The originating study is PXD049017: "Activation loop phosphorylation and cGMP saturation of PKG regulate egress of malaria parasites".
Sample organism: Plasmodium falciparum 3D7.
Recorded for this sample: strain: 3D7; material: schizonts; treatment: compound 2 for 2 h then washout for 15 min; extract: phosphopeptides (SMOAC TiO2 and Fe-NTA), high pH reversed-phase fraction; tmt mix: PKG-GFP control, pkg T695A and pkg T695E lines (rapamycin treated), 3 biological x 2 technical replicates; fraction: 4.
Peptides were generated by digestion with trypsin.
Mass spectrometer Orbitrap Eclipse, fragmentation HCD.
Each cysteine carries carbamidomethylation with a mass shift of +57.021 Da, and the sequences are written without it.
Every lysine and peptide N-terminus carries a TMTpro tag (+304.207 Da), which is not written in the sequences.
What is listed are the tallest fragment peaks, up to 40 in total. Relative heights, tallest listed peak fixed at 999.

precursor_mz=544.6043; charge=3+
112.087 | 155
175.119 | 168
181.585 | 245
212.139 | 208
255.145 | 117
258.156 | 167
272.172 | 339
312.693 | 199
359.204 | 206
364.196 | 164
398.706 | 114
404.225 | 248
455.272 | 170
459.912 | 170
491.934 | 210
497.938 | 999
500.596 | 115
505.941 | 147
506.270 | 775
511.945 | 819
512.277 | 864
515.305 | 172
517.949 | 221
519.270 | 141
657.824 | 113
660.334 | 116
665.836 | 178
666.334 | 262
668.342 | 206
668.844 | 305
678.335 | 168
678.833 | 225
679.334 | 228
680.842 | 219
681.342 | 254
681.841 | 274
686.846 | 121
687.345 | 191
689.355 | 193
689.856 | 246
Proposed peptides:
1. YRNS[+79.9663]PDRSPR (99%)
Molecular formula: C59[13C]7H108N21[15N]2O23P; Mass error: +0.6 ppm; Bonds covered: 6 of 9; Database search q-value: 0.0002; Order not shown by the fragments: Y1-R2, N3-S4, P5-D6
Fragment annotation: 112.087 [immonium R-NH3] | 175.119 [y1+] | 255.145 [y2-NH3+] | 258.156 [y4++] | 272.172 [y2+] | 312.693 [b2++] | 359.204 [y3+] | 364.196 [y6++] | 398.706 [y7-H3PO4++] | 404.225 [b4-H3PO4++] | 511.945 [precursor-H3PO4+++] | 512.277 [precursor-H3PO4+++ 13C] | 515.305 [y4+]